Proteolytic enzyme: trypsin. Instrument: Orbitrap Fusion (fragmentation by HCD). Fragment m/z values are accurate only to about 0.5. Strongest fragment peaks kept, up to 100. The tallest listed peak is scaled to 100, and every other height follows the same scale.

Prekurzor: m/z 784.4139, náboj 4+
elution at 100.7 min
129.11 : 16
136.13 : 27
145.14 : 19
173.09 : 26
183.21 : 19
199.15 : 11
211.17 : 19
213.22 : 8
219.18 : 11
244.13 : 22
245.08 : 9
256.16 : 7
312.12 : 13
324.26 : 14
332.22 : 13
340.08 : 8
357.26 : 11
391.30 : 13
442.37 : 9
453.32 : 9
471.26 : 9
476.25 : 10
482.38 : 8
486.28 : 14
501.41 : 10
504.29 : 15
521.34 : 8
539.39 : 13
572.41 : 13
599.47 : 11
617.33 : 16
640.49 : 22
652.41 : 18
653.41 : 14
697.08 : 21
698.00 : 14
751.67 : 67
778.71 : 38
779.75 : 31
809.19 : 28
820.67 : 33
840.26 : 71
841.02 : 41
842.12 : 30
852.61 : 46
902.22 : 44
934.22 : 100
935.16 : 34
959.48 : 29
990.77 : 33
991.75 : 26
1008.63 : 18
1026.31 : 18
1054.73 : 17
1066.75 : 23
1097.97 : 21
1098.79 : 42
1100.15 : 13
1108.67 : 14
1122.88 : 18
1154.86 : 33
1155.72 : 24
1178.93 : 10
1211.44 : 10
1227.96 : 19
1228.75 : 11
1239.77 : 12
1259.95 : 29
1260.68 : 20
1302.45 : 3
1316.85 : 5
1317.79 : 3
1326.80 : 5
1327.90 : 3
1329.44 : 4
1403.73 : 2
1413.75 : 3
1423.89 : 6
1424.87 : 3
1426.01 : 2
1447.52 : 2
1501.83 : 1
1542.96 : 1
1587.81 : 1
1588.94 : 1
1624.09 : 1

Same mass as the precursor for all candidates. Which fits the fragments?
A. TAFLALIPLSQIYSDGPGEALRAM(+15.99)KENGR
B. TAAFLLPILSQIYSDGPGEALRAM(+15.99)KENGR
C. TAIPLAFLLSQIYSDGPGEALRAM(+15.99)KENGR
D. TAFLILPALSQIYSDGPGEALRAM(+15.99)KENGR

Option B.

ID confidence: high, 99%
Marked peaks:
immonium Y: 136.13
a2: 145.14
b2: 173.09
b3: 244.13
b4: 391.30
a5: 476.25
b5-H2O: 486.28
y14+++: 501.41
b5: 504.29
b6-H2O: 599.47
b6: 617.33
y14++: 751.67
y15++: 809.19
y23+++: 840.26
y16++: 852.61
y17++: 934.22
y8-H2O: 959.48
y18++: 990.77
y19++: 1054.73
y20++: 1097.97
y21++: 1154.86
y22++: 1211.44
y23++: 1259.95
a13: 1403.73
b13-H2O: 1413.75